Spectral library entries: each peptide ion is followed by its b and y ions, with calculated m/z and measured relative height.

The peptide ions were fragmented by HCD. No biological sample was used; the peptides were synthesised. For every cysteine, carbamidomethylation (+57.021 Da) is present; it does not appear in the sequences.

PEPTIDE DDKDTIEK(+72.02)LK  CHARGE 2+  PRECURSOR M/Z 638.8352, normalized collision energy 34
147.1128 [0.30] <y1>
231.0612 [0.06] <b2>
260.1969 [0.22] <y2>
288.1190 [0.02] <b5^2>
359.1561 [0.12] <b3>
460.3130 [0.32] <y3>
474.1831 [0.30] <b4>
509.2404 [0.01] <b8^2>
523.8082 [0.34] <y8^2>
575.2308 [0.10] <b5>
581.3217 [0.24] <y9^2>
589.3555 [0.35] <y4>
688.3148 [0.10] <b6>
702.4396 [0.28] <y5>
803.4873 [0.64] <y6>
817.3574 [0.07] <b7>
918.5142 [1.00] <y7>
1017.4735 [0.08] <b8>
1046.6093 [0.07] <y8>
1130.5576 [0.03] <b9>

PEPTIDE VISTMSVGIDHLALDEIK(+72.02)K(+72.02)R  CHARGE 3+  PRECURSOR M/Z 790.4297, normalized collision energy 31
175.1190 [0.76] <y1>
213.1598 [0.94] <b2>
288.1792 [0.03] <y3^2>
300.1918 [0.28] <b3>
375.2350 [0.16] <y2>
401.2395 [0.11] <b4>
523.2980 [0.02] <y7^2>
532.2800 [0.10] <b5>
575.3511 [0.20] <y3>
619.3120 [0.06] <b6>
627.3315 [0.03] <b12^2>
683.8881 [0.20] <y10^2>
688.4352 [0.24] <y4>
718.3804 [0.01] <b7>
741.4016 [0.44] <y11^2>
797.9436 [0.03] <y12^2>
817.4778 [0.35] <y5>
826.4543 [0.35] <y13^2>
841.4269 [0.02] <b16^2>
875.9885 [0.21] <y14^2>
888.4859 [0.01] <b9>
919.5045 [0.46] <y15^2>
932.5048 [0.33] <y6>
985.0248 [0.39] <y16^2>
998.0270 [0.01] <b18^2>
1035.5486 [0.16] <y17^2>
1045.5887 [0.42] <y7>
1079.0646 [1.00] <y18^2>
1098.0851 [0.03] <b19^2>
1116.6259 [0.61] <y8>
1135.6067 [0.10] <y19^2>
1229.7100 [0.22] <y9>
1324.6930 [0.02] <b13>
1366.7689 [0.14] <y10>
1481.7958 [0.21] <y11>
1594.8799 [0.03] <y12>
1651.9014 [0.04] <y13>
1794.9307 [0.02] <b17>

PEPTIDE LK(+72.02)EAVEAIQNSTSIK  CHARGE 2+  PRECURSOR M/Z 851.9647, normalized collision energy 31
147.1128 [0.22] <y1>
260.1969 [0.07] <y2>
314.2074 [1.00] <b2>
347.2289 [0.11] <y3>
407.2213 [0.05] <b7^2>
443.2500 [0.54] <b3>
448.2766 [0.02] <y4>
481.2693 [0.01] <y9^2>
514.2871 [0.16] <b4>
527.7926 [0.02] <b9^2>
535.3086 [0.12] <y5>
545.7906 [0.01] <y10^2>
584.8140 [0.01] <b10^2>
613.3555 [0.11] <b5>
628.3301 [0.01] <b11^2>
649.3515 [0.15] <y6>
722.3699 [0.04] <b13^2>
742.3981 [0.09] <b6>
777.4101 [0.33] <y7>
795.4227 [0.06] <y14^2>
813.4352 [0.12] <b7>
890.4942 [0.25] <y8>
926.5193 [0.01] <b8>
961.5313 [0.45] <y9>
1090.5739 [0.49] <y10>
1168.6208 [0.01] <b10>
1189.6423 [0.29] <y11>
1255.6528 [0.01] <b11>
1260.6794 [0.32] <y12>
1389.7220 [0.42] <y13>

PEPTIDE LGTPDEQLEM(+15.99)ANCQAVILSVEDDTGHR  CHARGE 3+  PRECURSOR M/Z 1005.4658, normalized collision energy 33
171.1128 [0.08] <b2>
175.1190 [0.50] <y1>
272.1605 [0.14] <b3>
312.1779 [0.11] <y2>
470.2470 [0.35] <y4>
585.2739 [0.22] <y5>
700.3009 [0.13] <y6>
741.3414 [0.13] <b7>
829.3435 [0.53] <y7>
854.4254 [0.11] <b8>
928.4119 [0.30] <y8>
1015.4439 [1.00] <y9>
1128.5280 [0.66] <y10>
1241.6121 [0.63] <y11>
1340.6804 [0.17] <y12>
1411.7175 [0.11] <y13>

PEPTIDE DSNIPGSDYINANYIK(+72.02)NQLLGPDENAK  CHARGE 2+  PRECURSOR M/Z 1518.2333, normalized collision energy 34
147.1128 [0.04] <y1>
203.0663 [0.07] <b2>
218.1499 [0.04] <y2>
317.1092 [0.29] <b3>
332.1928 [0.15] <y3>
430.1932 [0.08] <b4>
461.2354 [0.15] <y4>
576.2624 [0.04] <y5>
673.3151 [0.32] <y6>
730.3366 [1.00] <y7>
843.4207 [0.38] <y8>
949.3898 [0.04] <b9>
956.5048 [0.19] <y9>
1062.4739 [0.02] <b10>
1084.5634 [0.04] <y10>
1198.6062 [0.15] <y11>
1247.5538 [0.02] <b12>
1398.7223 [0.15] <y12>
1409.6620 [0.03] <b25^2>
1511.8064 [0.06] <y13>
1973.9927 [0.03] <y17>

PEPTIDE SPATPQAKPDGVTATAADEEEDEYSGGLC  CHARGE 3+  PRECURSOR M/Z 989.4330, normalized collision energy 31
179.0485 [1.00] <y1>
185.0921 [0.05] <b2>
256.1292 [0.12] <b3>
292.1326 [0.29] <y2>
349.1540 [0.07] <y3>
357.1768 [0.31] <b4>
391.2138 [0.04] <b8^2>
406.1755 [0.08] <y4>
454.2296 [0.02] <b5>
493.2075 [0.08] <y5>
575.2986 [0.02] <b12^2>
582.2882 [0.02] <b6>
625.8224 [0.01] <b13^2>
653.3253 [0.09] <b7>
656.2708 [0.11] <y6>
711.8648 [0.03] <b15^2>
781.4203 [0.17] <b8>
782.9019 [0.07] <b17^2>
785.3134 [0.06] <y7>
840.4154 [0.04] <b18^2>
904.9367 [0.05] <b19^2>
969.4580 [0.03] <b20^2>
1091.4928 [0.06] <b22^2>
1149.5898 [0.05] <b12>
1158.4255 [0.03] <y10>
1309.5725 [0.04] <b26^2>
1422.7223 [0.05] <b15>
1493.7594 [0.03] <b16>
1808.8661 [0.02] <b19>

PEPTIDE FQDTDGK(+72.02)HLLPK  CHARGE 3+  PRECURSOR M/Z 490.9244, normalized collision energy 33
147.1128 [0.22] <y1>
244.1656 [1.00] <y2>
276.1343 [0.14] <b2>
304.2000 [0.02] <y5^2>
357.2496 [0.16] <y3>
391.1612 [0.03] <b3>
432.7687 [0.12] <y7^2>
470.3337 [0.07] <y4>
490.2822 [0.06] <y8^2>
501.2198 [0.01] <b8^2>
540.8060 [0.06] <y9^2>
598.3195 [0.08] <y10^2>
607.3926 [0.13] <y5>
662.3488 [0.01] <y11^2>
864.5302 [0.09] <y7>
979.5571 [0.07] <y8>
1080.6047 [0.01] <y9>

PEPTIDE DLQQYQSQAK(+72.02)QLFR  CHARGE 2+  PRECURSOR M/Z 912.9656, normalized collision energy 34
175.1190 [0.31] <y1>
229.1183 [0.35] <b2>
322.1874 [0.32] <y2>
357.1768 [0.36] <b3>
435.2714 [0.25] <y3>
485.2354 [0.22] <b4>
563.3300 [0.35] <y4>
648.2988 [0.13] <b5>
763.4461 [0.32] <y5>
776.3574 [0.01] <b6>
834.4832 [0.46] <y6>
962.5418 [0.29] <y7>
1049.5739 [1.00] <y8>
1177.6324 [0.89] <y9>
1340.6957 [0.74] <y10>
1468.7543 [0.30] <y11>